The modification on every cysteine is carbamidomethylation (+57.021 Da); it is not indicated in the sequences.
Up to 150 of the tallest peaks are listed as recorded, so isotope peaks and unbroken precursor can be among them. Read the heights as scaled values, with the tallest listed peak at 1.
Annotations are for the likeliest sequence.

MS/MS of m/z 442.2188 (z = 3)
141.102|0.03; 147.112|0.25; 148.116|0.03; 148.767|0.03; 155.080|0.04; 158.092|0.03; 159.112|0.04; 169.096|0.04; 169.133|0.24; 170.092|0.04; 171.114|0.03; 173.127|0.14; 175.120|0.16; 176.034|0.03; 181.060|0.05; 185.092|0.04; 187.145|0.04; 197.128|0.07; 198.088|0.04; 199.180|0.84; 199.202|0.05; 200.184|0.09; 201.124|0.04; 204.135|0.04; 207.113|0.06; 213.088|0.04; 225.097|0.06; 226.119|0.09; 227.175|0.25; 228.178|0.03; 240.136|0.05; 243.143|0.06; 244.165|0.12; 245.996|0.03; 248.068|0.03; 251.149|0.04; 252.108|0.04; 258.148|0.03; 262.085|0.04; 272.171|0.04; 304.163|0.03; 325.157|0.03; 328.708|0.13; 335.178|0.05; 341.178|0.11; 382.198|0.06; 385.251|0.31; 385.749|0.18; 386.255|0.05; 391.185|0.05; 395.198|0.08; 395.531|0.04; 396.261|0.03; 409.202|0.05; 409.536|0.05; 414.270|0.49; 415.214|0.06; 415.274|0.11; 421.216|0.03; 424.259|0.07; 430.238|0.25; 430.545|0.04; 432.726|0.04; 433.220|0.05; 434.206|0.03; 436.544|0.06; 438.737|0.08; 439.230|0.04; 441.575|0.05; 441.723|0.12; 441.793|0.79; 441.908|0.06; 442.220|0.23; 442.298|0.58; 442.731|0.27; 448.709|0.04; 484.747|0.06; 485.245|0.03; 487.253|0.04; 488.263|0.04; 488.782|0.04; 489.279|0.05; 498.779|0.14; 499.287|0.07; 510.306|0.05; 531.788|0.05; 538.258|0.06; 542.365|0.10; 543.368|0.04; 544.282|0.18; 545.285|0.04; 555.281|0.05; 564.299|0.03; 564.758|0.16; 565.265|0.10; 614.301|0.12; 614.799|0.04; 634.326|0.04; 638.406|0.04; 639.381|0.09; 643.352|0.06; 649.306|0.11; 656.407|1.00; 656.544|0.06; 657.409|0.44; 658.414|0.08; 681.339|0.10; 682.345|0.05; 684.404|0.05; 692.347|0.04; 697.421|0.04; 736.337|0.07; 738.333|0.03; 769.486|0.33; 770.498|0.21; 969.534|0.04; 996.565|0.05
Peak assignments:
m/z 158.092: y1-NH3
m/z 169.133: a2
m/z 175.120: y1
m/z 197.128: b2
m/z 207.113: y4-NH3^2
m/z 341.178: y6^2
m/z 391.185: b7^2
m/z 430.238: y4
m/z 432.726: y8-NH3^2
m/z 436.544: precursor-NH3^3
m/z 442.220: precursor^3
m/z 484.747: y9^2
m/z 485.245: y9^2 13C
m/z 538.258: b10-H2O^2
m/z 544.282: y5
m/z 545.285: y5 13C
m/z 564.758: y10^2
m/z 614.301: y11^2
m/z 614.799: y11^2 13C
m/z 681.339: y6
m/z 682.345: y6 13C
Putative IDs:
- PVCSSIHNPTGR: very strong
Mods: only the fixed ones | Molecular formula: C54H89N19O18S | Theoretical neutral mass: 1323.6354 Da | Neutral mass: 1323.635 Da | Cleavage: one end was not made by the enzyme | Order taken from the database: S4-I6, P9-G11

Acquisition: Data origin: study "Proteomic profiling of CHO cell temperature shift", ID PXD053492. Organism of origin: Cricetulus griseus. Sample conditions: strain: CHO-K1 (monoclonal antibody producing); material: cells; medium: SFM-II; treatment: temperature shift to 31 °C. Digestion protease: trypsin. Spectra were recorded on Orbitrap Eclipse using HCD fragmentation.